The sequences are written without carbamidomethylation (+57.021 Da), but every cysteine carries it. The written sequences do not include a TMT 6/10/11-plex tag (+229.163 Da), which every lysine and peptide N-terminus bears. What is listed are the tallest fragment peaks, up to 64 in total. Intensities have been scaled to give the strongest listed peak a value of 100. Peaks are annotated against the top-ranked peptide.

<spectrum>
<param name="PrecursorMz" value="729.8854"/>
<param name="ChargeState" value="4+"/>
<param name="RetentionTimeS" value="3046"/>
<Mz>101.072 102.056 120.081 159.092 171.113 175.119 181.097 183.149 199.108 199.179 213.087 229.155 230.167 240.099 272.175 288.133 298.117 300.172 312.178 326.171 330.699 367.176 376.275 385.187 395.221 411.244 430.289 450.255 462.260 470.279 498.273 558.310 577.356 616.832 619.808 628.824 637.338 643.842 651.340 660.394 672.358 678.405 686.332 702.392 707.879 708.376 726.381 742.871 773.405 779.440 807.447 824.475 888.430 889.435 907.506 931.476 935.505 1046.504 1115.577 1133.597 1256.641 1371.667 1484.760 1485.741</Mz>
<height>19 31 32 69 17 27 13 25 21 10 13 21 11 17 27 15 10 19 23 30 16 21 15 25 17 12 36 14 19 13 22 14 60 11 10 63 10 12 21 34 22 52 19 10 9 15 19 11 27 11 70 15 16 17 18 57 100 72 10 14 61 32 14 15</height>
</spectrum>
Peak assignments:
ion	m/z
immonium Q	101.07
immonium E	102.06
immonium F	120.08
immonium W	159.09
PT-CO internal	171.11
y(1)	175.12
PT-H2O internal	181.10
PT internal	199.11
DP internal	213.09
WI-CO internal	272.18
TW internal	288.13
WI internal	300.17
y(2)	312.18
IDP internal	326.17
PTW-H2O internal	367.18
PTW internal	385.19
y(3)	411.24
b(2)	430.29
PTWI internal	498.27
y(4)	558.31
b(3)	577.36
y(11)²⁺	628.82
b(4)-H2O	660.39
y(5)	672.36
b(4)	678.41
y(12)²⁺	686.33
PTWIID internal	726.38
y(6)	773.41
b(5)	807.45
a(6)	907.51
y(8)	931.48
b(6)	935.51
y(9)	1046.50
b(8)	1133.60
y(11)	1256.64
y(12)	1371.67
y(13)	1484.76
ID: TVFTEQPTWIIDPIDGTTNFVHR, firm
PTMs: only the fixed ones | Chemical formula: C131[13C]4H203N32[15N]O39 | Cleavages seen: 17 of 22 | Protein: Inositol monophosphatase 1 (Impa1, P97697) | Position in protein: 79-101 | Species: Rattus norvegicus | Observed mass: 2915.512 Da

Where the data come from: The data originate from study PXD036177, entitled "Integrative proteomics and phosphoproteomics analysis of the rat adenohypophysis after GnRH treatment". The sample comes from Rattus norvegicus. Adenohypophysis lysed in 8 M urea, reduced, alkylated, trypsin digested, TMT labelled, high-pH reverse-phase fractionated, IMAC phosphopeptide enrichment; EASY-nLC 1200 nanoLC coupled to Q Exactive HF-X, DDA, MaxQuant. The digest was prepared with trypsin. Fragmented using HCD.